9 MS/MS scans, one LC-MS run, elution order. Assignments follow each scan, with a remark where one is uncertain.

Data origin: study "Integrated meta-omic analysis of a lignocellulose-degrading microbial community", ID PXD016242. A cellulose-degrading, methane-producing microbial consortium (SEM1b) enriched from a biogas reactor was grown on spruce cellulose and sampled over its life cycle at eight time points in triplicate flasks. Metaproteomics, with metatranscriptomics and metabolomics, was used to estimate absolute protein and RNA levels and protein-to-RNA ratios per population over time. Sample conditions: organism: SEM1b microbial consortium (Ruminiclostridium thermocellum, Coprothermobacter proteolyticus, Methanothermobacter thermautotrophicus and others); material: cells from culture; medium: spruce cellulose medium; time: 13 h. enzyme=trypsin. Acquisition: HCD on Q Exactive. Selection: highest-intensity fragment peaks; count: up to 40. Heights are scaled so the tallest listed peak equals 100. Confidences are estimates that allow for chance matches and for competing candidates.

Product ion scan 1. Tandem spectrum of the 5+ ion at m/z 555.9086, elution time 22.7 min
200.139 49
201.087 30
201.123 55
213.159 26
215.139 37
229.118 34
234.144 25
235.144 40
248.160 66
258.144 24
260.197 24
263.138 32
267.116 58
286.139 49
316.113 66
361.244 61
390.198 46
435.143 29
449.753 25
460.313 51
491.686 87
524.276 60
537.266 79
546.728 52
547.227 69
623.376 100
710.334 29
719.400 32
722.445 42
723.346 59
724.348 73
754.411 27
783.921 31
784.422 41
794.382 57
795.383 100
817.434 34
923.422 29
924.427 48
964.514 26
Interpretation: GQ[+0.9840]VLAKPGSIKPHTYFEAQVYVLTK (confidence 0.80)
Identified fragments: {"248.160": "y2", "258.144": "a3", "286.139": "b3", "361.244": "y3", "460.313": "y4", "623.376": "y5", "722.445": "y6"}

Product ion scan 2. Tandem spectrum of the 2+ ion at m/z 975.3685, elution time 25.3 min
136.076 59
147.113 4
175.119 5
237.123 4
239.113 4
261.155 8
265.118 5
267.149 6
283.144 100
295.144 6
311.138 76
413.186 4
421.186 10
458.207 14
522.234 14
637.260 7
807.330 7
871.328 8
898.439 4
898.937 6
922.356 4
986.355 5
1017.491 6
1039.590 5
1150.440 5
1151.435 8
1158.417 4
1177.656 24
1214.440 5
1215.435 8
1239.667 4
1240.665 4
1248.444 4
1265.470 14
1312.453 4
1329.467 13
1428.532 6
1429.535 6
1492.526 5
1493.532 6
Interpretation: YFFYNGGN[+0.9840]DSM[+15.9949]DTC[+57.0215]NK (confidence 0.50); else YFFYN[+0.9840]GGNDSM[+15.9949]DTC[+57.0215]NK (confidence 0.45)
The site of the modification is ambiguous.
Identified fragments (top candidate): {"136.076": "imm. Y", "147.113": "y1", "261.155": "y2", "267.149": "int(FF-CO)", "283.144": "a2", "295.144": "int(FF)", "311.138": "b2", "421.186": "y3", "458.207": "b3", "522.234": "y4", "637.260": "y5", "807.330": "y7-CH4SO", "871.328": "y7", "922.356": "y8-CH4SO", "986.355": "y8", "1215.435": "y11", "1265.470": "y12-CH4SO", "1329.467": "y12", "1428.532": "y13-CH4SO", "1429.535": "y13-CH4SO 13C", "1492.526": "y13", "1493.532": "y13 13C"}

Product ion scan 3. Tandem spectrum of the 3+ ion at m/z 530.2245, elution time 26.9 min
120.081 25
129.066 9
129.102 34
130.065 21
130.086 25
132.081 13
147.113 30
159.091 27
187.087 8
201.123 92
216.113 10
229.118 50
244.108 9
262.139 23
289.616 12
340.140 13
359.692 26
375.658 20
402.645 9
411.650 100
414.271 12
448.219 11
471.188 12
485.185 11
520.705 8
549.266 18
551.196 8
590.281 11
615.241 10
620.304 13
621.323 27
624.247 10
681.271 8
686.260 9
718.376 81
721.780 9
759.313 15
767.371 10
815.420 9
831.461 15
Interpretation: AGVNPETDFATWDK with a calcium ion in place of two protons (+37.947 Da); the site is not settled (confidence 0.90)
Identified fragments: {"120.081": "imm. F", "129.066": "b2", "129.102": "y1-H2O", "130.086": "y1-NH3", "147.113": "y1", "159.091": "imm. W", "262.139": "y2", "448.219": "y3", "549.266": "y4", "615.241": "y10-H2O^2+", "620.304": "y5", "624.247": "y10^2+", "681.271": "y11^2+", "759.313": "y13^2+", "767.371": "y6"}

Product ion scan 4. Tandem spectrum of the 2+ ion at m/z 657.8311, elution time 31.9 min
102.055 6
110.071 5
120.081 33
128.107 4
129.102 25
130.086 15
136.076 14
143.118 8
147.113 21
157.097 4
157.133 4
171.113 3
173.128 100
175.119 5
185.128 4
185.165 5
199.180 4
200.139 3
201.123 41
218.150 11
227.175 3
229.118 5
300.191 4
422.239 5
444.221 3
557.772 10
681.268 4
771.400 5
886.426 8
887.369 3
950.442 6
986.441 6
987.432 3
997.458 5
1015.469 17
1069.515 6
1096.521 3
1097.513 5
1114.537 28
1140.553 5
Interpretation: SIVEDDLVGFAK + a sodium ion in place of a proton (+21.982 Da) (site open) (confidence 0.90)
Identified fragments: {"102.055": "imm. E", "120.081": "imm. F", "129.102": "y1-H2O", "130.086": "y1-NH3", "147.113": "y1", "157.097": "int(VG)", "173.128": "a2", "200.139": "y2-H2O", "201.123": "b2", "218.150": "y2", "229.118": "int(VE)", "300.191": "b3", "422.239": "y4", "557.772": "y10^2+", "681.268": "b6", "771.400": "y7", "886.426": "y8", "950.442": "b9", "997.458": "y9-H2O", "1015.469": "y9", "1069.515": "a10", "1096.521": "y10-H2O", "1097.513": "b10", "1114.537": "y10"}

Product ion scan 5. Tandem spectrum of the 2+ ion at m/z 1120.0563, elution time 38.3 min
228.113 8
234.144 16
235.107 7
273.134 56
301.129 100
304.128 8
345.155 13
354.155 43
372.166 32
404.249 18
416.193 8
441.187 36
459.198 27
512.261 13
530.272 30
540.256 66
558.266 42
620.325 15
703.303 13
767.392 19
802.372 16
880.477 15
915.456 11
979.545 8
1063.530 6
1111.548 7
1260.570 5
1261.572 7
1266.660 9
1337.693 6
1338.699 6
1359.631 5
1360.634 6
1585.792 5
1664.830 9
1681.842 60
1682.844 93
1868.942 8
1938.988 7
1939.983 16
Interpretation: HYASVPGW[+3.9949]ASAEVIFSEGLSK (confidence 0.85)
Formula: C102H151N25O32
Calculated monoisotopic mass: 2238.0957 Da
Explained intensity: 89%
Identified fragments: {"234.144": "y2", "235.107": "int(YA)", "273.134": "a2", "301.129": "b2", "345.155": "int(PGW[+3.9949])", "354.155": "b3-H2O", "372.166": "b3", "404.249": "y4", "416.193": "int(PGW[+3.9949]A)", "441.187": "b4-H2O", "459.198": "b4", "530.272": "a5", "540.256": "b5-H2O", "558.266": "b5", "620.325": "y6", "767.392": "y7", "880.477": "y8", "979.545": "y9", "1111.548": "p-NH3^2+", "1260.570": "b12", "1261.572": "b12 13C", "1266.660": "y12", "1337.693": "y13", "1338.699": "y13 13C", "1359.631": "b13", "1360.634": "b13 13C", "1681.842": "y16", "1682.844": "y16 13C", "1938.988": "y19", "1939.983": "y19 13C"}

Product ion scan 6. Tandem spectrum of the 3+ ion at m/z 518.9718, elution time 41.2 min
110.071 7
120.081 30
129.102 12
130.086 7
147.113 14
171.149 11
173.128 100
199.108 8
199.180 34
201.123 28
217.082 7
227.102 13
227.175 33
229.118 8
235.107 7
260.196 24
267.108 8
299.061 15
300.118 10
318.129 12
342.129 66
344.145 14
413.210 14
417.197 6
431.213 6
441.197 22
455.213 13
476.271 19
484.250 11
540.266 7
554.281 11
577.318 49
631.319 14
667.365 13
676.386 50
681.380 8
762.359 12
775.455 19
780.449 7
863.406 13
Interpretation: unassigned

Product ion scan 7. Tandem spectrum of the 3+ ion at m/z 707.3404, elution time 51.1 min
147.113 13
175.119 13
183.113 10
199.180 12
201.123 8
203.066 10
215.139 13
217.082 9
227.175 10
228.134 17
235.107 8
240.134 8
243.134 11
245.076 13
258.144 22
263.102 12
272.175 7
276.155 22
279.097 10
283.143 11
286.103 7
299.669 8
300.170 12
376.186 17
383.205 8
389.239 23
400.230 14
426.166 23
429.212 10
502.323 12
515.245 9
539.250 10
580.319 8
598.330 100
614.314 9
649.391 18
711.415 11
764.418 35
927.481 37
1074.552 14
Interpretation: no reliable match

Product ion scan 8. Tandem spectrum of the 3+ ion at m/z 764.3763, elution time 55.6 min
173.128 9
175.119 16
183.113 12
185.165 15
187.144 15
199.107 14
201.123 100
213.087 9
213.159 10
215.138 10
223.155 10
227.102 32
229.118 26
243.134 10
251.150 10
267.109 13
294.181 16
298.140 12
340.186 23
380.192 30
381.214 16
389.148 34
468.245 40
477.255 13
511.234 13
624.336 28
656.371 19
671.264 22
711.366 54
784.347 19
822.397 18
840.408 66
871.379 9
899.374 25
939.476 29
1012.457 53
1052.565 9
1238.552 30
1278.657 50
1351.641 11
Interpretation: DLC[+57.0215]MIEHIPELVESGVSSFK with an M+1 precursor (confidence 0.99)
Formula: C100H160N24O33S2
Calculated monoisotopic mass: 2289.1021 Da
Explained intensity: 85%
Identified fragments: {"185.165": "int(LV-CO)", "199.107": "int(PE-CO)", "201.123": "a2", "213.159": "int(LV)", "215.138": "int(IE-CO)", "223.155": "int(HI-CO)", "227.102": "int(PE)", "229.118": "b2", "243.134": "int(IE)", "251.150": "int(HI)", "267.109": "int(EH)", "294.181": "y2", "340.186": "int(IPE)", "380.192": "int(IEH)", "381.214": "y3", "389.148": "b3", "468.245": "y4", "511.234": "int(MIEH)", "624.336": "y6", "711.366": "y7", "822.397": "y8-H2O", "840.408": "y8", "871.379": "a7", "899.374": "b7", "939.476": "y9", "1012.457": "b8", "1052.565": "y10", "1238.552": "b10", "1278.657": "y12", "1351.641": "b11"}

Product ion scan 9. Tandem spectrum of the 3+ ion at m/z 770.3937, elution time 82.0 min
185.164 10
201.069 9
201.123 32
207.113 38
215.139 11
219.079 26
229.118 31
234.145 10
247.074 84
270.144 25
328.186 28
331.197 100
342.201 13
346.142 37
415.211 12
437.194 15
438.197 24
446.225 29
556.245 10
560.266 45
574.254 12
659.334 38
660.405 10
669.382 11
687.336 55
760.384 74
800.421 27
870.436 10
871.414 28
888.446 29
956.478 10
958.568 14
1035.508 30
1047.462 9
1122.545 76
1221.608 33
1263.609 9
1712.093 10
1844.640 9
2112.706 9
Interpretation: MDVLDLLSSLVSFQTVNDPSK with an M+1 precursor (confidence 0.99)
Formula: C101H166N24O35S
Calculated monoisotopic mass: 2307.1668 Da
Explained intensity: 79%
Identified fragments: {"201.123": "int(LS)", "219.079": "a2", "229.118": "int(LD)", "234.145": "y2", "247.074": "b2", "328.186": "int(DVL)", "331.197": "y3", "342.201": "int(LDL)", "346.142": "b3", "446.225": "y4", "556.245": "b5-H2O", "560.266": "y5", "574.254": "b5", "659.334": "y6", "687.336": "b6", "760.384": "y7", "800.421": "b7", "870.436": "y8-H2O", "871.414": "y8-NH3", "888.446": "y8", "956.478": "b9-H2O", "1035.508": "y9", "1122.545": "y10", "1221.608": "y11"}